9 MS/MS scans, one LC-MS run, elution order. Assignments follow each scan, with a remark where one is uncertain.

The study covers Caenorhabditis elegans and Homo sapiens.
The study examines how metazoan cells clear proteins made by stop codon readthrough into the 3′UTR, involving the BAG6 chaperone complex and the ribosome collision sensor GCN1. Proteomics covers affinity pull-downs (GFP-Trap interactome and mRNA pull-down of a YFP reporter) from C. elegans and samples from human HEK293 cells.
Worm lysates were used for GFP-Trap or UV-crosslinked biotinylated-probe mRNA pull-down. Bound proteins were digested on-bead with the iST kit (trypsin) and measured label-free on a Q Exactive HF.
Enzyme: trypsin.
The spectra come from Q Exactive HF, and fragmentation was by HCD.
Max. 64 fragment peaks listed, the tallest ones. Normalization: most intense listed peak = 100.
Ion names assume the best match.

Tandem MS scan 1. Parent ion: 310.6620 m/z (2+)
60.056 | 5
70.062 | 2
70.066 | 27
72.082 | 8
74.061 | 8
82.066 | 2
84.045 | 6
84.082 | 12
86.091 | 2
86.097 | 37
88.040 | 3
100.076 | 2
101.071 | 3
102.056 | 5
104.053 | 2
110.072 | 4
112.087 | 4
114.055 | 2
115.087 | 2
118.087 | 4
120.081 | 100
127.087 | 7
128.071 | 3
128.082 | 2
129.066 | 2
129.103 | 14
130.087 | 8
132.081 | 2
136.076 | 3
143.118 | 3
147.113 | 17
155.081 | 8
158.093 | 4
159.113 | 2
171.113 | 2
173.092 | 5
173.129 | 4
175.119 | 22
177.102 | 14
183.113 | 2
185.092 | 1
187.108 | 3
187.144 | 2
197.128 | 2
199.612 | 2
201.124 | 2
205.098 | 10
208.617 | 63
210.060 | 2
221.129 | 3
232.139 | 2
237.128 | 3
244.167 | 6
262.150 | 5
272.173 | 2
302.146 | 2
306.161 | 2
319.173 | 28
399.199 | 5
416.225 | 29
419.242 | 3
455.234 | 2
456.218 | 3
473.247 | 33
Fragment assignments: none
Proposed sequence: unassigned

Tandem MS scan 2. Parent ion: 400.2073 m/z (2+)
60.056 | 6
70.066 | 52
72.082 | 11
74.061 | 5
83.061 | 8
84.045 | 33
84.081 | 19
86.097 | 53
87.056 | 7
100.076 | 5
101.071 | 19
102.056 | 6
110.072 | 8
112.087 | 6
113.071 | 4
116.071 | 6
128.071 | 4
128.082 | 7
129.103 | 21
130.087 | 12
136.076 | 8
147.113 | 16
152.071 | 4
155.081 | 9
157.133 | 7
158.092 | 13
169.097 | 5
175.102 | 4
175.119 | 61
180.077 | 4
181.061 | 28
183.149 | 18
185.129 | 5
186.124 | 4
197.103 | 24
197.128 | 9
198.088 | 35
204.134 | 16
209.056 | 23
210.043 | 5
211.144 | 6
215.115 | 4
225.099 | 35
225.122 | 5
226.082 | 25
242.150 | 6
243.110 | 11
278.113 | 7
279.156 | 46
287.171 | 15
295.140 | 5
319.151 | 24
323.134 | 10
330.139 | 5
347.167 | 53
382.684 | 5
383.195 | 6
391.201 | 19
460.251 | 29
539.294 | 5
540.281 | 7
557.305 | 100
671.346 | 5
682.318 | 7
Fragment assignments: y5+ 557.305, y1+ 175.119, L/I immonium 86.097, y3+ 347.167, P immonium 70.066, y5++ 279.156, b2-H2O+ 225.099, Q-NH3 immonium 84.045, y4+ 460.251, b2-NH3+ 226.082, a1+ 101.071, p-H2O++ 391.201, internal PL-CO 183.149, y1-NH3+ 158.092, b2+ 243.110, b3-NH3+ 323.134, y5-NH3+ 540.281, N immonium 87.056, internal PLGD 383.195, R-NH3 immonium 112.087, internal PL 211.144, y3-NH3+ 330.139, y6+ 671.346, y5-H2O+ 539.294, a2+ 215.115
Proposed sequence: QNPLGDR (prob. 90%)

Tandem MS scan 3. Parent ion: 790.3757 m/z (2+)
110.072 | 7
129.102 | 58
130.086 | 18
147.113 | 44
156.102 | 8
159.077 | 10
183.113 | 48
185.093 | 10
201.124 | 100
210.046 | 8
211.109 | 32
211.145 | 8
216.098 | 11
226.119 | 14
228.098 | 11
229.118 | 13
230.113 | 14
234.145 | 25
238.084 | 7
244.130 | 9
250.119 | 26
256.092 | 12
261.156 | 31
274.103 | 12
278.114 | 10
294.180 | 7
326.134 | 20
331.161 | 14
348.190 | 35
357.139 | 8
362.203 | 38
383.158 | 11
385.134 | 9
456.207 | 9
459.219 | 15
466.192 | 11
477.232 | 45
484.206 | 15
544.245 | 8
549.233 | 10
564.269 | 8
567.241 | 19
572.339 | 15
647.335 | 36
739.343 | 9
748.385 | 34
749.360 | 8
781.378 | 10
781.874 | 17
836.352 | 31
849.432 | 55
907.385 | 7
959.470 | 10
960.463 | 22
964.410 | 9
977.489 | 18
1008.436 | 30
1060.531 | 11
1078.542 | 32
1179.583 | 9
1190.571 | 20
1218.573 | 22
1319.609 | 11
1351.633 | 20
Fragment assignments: none
Proposed sequence: none found

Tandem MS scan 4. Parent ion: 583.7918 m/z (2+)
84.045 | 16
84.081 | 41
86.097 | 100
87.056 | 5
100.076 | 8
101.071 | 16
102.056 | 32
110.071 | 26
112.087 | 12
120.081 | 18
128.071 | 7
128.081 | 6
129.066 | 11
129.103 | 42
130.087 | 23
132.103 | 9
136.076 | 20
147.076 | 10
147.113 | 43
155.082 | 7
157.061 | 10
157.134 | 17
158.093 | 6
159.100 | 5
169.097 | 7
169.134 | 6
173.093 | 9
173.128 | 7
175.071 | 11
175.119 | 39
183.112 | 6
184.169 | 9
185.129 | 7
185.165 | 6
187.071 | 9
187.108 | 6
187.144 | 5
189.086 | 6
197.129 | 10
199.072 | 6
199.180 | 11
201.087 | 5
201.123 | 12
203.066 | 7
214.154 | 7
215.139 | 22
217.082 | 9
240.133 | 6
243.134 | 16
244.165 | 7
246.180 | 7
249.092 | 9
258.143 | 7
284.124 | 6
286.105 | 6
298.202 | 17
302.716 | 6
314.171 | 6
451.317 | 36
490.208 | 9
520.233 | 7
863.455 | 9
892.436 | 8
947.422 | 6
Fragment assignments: L/I immonium 86.097, y1+ 147.113, y1-H2O+ 129.103, K-NH3 immonium 84.081, E immonium 102.056, y1-NH3+ 130.087, Q immonium 101.071, E-H2O immonium 84.045, b2+ 175.071, a2+ 147.076, b2-H2O+ 157.061, y8+ 863.455, y2+ 246.180, b3-H2O+ 286.105
Proposed sequence: SSEGSQTLMVK (prob. 75%)

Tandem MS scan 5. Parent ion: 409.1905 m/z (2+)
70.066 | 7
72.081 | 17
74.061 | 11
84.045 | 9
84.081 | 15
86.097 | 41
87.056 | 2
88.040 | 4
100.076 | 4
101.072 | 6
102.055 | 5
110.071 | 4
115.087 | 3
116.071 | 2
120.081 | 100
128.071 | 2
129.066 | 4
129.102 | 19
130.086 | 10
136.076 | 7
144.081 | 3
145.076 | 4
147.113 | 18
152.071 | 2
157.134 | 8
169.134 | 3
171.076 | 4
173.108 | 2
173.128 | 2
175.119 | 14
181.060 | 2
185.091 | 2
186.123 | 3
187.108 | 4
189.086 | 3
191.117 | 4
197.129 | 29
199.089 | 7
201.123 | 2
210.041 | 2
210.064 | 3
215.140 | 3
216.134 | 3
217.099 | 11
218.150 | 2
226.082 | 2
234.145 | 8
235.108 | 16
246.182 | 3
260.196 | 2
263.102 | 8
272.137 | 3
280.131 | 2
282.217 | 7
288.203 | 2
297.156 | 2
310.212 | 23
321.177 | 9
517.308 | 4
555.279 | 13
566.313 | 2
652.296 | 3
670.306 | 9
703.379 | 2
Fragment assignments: F immonium 120.081, y1-H2O+ 129.102, y1+ 147.113, a2+ 235.108, K-NH3 immonium 84.081, y5+ 555.279, y1-NH3+ 130.086, y3+ 321.177, y6+ 670.306, y2+ 234.145, b2+ 263.102, D immonium 88.040, y2-H2O+ 216.134, y6-H2O+ 652.296
Proposed sequence: FDFSSSK (prob. 85%)

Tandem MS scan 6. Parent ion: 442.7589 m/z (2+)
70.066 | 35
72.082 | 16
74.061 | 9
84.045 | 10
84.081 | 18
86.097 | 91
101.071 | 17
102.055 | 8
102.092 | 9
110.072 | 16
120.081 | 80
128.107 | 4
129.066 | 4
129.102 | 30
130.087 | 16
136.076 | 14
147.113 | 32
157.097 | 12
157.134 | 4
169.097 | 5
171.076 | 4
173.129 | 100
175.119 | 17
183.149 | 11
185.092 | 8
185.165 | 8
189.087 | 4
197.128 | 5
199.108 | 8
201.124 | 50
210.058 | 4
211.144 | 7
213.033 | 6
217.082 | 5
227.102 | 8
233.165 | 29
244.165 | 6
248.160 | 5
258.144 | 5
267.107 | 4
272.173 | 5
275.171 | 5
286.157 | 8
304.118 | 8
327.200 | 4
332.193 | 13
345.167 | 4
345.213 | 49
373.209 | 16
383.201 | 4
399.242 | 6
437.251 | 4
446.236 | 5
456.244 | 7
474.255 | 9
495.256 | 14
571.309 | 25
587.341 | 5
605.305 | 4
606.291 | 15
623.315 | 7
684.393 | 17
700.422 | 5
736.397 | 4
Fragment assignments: a2+ 173.129, L/I immonium 86.097, b2+ 201.124, y3+ 345.213, P immonium 70.066, y1+ 147.113, y1-H2O+ 129.102, y5+ 571.309, K-NH3 immonium 84.081, y6+ 684.393, y1-NH3+ 130.087, V immonium 72.082, internal LP-CO 183.149, E-H2O immonium 84.045, a1+ 74.061, y4+ 474.255, internal PE 227.102, E immonium 102.055, internal PT 199.108, y5++ 286.157, y4-H2O+ 456.244, internal LP 211.144, y2+ 248.160, y3-H2O+ 327.200
Proposed sequence: TVLPEPTK (prob. 98%)

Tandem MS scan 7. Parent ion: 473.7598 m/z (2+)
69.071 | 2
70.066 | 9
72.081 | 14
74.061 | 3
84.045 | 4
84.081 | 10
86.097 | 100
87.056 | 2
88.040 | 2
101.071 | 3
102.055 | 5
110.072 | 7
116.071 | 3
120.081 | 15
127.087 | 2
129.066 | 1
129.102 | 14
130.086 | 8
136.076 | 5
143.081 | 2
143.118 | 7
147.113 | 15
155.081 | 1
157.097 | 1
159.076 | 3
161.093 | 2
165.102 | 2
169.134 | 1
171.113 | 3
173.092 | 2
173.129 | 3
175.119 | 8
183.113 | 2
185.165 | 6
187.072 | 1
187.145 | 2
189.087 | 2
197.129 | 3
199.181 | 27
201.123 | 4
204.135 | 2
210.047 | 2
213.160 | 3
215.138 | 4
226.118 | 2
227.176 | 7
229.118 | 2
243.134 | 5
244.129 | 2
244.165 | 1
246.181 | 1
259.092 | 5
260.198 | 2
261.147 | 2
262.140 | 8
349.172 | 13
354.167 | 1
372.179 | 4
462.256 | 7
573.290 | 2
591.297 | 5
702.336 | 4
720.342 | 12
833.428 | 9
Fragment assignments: L/I immonium 86.097, a2+ 199.181, y1+ 147.113, y1-H2O+ 129.102, y3+ 349.172, y6+ 720.342, K-NH3 immonium 84.081, y7+ 833.428, y1-NH3+ 130.086, y2+ 262.140, b2+ 227.176, y4+ 462.256, y5+ 591.297, internal LE 243.134, E immonium 102.055, internal EE 259.092, internal LE-CO 215.138, y6-H2O+ 702.336, internal LS 201.123, internal LEE 372.179, E-H2O immonium 84.045, internal LS-CO 173.129, internal LS-H2O 183.113, D immonium 88.040, y5-H2O+ 573.290, y2-H2O+ 244.129, internal LEE-H2O 354.167
Proposed sequence: ILEELSDK (prob. 99%)

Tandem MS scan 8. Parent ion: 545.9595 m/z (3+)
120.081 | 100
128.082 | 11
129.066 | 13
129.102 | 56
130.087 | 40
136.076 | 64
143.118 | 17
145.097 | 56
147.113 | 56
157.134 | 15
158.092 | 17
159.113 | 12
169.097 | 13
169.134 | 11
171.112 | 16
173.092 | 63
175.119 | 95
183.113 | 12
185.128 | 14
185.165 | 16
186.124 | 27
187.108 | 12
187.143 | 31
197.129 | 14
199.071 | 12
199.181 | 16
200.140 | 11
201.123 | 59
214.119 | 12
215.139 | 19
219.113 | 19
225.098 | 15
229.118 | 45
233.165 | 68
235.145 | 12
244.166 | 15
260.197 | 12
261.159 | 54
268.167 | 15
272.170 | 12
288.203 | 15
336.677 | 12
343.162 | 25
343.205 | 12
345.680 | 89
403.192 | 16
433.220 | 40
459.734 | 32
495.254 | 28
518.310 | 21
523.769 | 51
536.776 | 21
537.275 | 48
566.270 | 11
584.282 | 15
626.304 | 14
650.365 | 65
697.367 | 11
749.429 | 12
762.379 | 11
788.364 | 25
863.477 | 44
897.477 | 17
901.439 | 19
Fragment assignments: none
Proposed sequence: no reliable match
Seems to contain ions of: VENVLAQYR (2+, m/z 546.29): y1+ 175.119, b2+ 229.118, b3+ 343.162, y4+ 537.275, y5+ 650.365, y6+ 749.429, y7+ 863.477

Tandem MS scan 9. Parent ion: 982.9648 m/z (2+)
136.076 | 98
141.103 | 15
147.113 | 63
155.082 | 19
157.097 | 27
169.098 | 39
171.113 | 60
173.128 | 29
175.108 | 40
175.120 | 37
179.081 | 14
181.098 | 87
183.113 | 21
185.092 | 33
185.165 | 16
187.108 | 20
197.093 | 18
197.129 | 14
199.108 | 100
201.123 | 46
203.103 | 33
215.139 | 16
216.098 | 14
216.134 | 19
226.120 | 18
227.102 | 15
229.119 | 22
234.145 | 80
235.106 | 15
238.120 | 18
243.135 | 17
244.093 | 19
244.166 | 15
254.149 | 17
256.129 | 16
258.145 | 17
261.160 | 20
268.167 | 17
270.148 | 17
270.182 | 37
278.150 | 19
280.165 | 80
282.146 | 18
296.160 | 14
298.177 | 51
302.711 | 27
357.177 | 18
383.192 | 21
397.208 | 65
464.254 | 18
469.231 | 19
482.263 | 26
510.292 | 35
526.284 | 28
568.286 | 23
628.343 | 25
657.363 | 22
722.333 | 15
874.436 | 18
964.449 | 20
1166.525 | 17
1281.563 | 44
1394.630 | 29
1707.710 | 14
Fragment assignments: none
Proposed sequence: no reliable match